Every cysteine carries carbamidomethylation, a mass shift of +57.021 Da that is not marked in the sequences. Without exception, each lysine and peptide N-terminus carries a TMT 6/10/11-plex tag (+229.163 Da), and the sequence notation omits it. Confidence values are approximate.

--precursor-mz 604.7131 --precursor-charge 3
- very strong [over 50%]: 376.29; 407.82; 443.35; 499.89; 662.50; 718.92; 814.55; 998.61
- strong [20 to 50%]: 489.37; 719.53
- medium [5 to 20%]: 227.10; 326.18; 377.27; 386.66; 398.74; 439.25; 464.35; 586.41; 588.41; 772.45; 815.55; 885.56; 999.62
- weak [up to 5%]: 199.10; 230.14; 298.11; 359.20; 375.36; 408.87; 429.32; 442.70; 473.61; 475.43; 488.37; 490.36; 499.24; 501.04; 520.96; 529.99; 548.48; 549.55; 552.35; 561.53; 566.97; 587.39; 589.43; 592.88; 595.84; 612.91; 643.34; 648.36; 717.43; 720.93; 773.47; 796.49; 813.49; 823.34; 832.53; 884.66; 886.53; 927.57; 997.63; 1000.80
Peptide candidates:
  ATLQEILPEVLK [0.99]
Mass error: +0.0 ppm | Matched intensity: 86% | Protein: Myb-binding protein 1A (MYBBP1A, Q9BQG0) | Order not shown by the fragments: A1-E5
Fragment annotation:
662.50: b10 2+
407.82: y5 2+
718.92: b11 2+
376.29: y1
814.55: y5
499.89: b7 2+
998.61: b7
443.35: b6 2+
489.37: y2
885.56: b6
815.55: y5 isotope
999.62: b7 isotope
772.45: b5
588.41: y3
464.35: y6 2+
377.27: y1 isotope
796.49: y5-H2O
612.91: b9 2+
490.36: y2 isotope
717.43: y4
548.48: b8 2+
886.53: b6 isotope
927.57: y6
589.43: y3 isotope
773.47: b5 isotope

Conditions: The biological material was derived from Homo sapiens. Recorded for this sample: fraction: 18. The proteins were cleaved with trypsin. The instrument was Orbitrap Fusion Lumos, and the fragmentation method was CID. Fragment tolerance: 0.5 m/z.